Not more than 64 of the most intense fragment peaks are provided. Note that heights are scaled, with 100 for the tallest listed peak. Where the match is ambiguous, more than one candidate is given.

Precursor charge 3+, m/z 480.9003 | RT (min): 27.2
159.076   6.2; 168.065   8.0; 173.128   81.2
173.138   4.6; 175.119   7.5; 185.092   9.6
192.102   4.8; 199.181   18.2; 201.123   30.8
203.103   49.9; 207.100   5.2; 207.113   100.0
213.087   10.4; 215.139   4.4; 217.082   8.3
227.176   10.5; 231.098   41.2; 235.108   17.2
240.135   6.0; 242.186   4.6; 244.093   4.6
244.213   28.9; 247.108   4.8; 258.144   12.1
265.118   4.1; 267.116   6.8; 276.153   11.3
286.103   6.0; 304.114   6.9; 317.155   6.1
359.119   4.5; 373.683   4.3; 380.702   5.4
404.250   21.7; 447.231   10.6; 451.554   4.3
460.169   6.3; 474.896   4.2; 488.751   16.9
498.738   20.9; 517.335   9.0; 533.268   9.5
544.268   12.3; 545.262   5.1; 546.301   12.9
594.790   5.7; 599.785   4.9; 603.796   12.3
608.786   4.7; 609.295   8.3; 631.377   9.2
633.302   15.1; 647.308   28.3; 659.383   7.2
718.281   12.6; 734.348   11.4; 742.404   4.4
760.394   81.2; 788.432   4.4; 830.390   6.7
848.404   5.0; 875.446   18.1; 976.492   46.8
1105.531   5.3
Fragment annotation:
* 276.153 = y2
* 404.250 = y3
* 517.335 = y4
* 631.377 = y5
* 875.446 = y7
* 976.492 = y8
* 488.751 = y8(2+)
* 1105.531 = y9
* 603.796 = y10(2+)
* 235.108 = b2
* 258.144 = y2-18
* 742.404 = y6-18
* 544.268 = y9-18(2+)
* 594.790 = y10-18(2+)
* 207.113 = a2
* 474.896 = precursor-18(3+)
* 359.119 = internal DEN
* 460.169 = internal TDEN
Top candidate: AYTETDENIKEK (99%)
Modifications: none
Precursor mass error: +0.7 ppm
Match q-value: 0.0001
Source protein: 18S rRNA aminocarboxypropyltransferase (EHI_100490, C4M0T7)
Protein positions: 174-185
Precursor neutral mass: 1439.679 Da
Stretches of unproven order: A1-Y2, D6-E7, E11-K12

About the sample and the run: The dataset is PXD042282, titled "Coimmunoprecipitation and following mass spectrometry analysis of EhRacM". This one is from Entamoeba histolytica HM-1:IMSS. Recorded for this sample: strain: HM-1:IMSS; material: trophozoites; genotype: HA-EhRacM overexpression; treatment: DSP crosslinking; medium: BIS medium; extract: anti-HA co-immunoprecipitation eluate. Proteins were proteolysed with trypsin. MS used: Orbitrap Fusion Lumos.